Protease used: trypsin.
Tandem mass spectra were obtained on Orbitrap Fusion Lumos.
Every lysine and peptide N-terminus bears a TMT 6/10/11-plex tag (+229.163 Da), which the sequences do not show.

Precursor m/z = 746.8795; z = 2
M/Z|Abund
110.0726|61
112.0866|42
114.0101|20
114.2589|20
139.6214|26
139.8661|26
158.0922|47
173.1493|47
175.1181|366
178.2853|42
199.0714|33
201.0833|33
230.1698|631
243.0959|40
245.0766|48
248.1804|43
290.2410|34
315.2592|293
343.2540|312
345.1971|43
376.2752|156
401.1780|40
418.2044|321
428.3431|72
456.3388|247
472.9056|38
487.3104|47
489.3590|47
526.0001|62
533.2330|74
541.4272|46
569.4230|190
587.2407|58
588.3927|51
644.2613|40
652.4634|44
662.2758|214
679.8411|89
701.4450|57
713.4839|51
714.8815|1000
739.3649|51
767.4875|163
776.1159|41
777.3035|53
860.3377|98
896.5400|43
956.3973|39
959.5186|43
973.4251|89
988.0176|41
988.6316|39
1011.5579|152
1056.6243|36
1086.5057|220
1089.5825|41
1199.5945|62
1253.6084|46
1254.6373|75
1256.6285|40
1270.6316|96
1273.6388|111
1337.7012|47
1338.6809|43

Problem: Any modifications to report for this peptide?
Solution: The answer is yes: oxidation on M4.

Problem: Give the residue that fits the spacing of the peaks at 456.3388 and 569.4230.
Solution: The gap comes to 113.0842. The residue that fits is leucine or isoleucine (L/I), residue mass 113.0841.

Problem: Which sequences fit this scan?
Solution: ILLM(+15.99)DEDQDR
Assignment confidence: 99%
Other possibilities: none in contention

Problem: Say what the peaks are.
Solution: 714.8815 = prec-CH4SO^2 | 230.1698 = whole tag | 175.1181 = y1 | 418.2044 = y3 | 343.2540 = b1 | 315.2592 = a1 | 456.3388 = b2 | 1086.5057 = y9-CH4SO | 662.2758 = y5 | 569.4230 = b3 | 767.4875 = b5-CH4SO | 1011.5579 = b7-CH4SO | 860.3377 = y7-CH4SO | 973.4251 = y8-CH4SO | 1254.6373 = b9-CH4SO | 533.2330 = y4 | 428.3431 = a2 | 777.3035 = y6 | 158.0922 = y1-NH3 | 541.4272 = a3 | 652.4634 = b4-CH4SO | 112.0866 = R-NH3 immonium | 644.2613 = y5-H2O | 401.1780 = y3-NH3